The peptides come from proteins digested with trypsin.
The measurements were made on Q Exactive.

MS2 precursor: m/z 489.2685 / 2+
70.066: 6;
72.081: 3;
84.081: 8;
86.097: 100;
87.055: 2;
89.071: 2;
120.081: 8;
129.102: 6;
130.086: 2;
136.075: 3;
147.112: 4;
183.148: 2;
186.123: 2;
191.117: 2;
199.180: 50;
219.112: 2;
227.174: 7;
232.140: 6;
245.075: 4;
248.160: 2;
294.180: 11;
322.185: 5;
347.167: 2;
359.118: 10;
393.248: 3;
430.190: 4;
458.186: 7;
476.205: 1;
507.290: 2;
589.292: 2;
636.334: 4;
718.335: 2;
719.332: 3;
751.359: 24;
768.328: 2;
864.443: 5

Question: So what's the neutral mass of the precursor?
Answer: By the relation M = (m/z − 1.00728) × 2, M is 976.522 Da.

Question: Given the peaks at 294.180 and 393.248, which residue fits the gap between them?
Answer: Subtraction gives 99.068, which matches the residue mass of valine (V) (99.068).

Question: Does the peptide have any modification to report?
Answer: None.

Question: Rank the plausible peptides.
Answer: LIDENVFK, 99%

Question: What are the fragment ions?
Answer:
147.112,y1
294.180,y2
393.248,y3
507.290,y4
636.334,y5
751.359,y6
864.443,y7
227.174,b2
129.102,y1-18
130.086,y1-17
199.180,a2
245.075,int. DE
359.118,int. DEN
458.186,int. DENV
72.081,imm(V)
84.081,imm(K-17)
86.097,imm(L/I)
87.055,imm(N)
120.081,imm(F)

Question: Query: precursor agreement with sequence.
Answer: Calc. m/z 489.2687, error -0.5 ppm.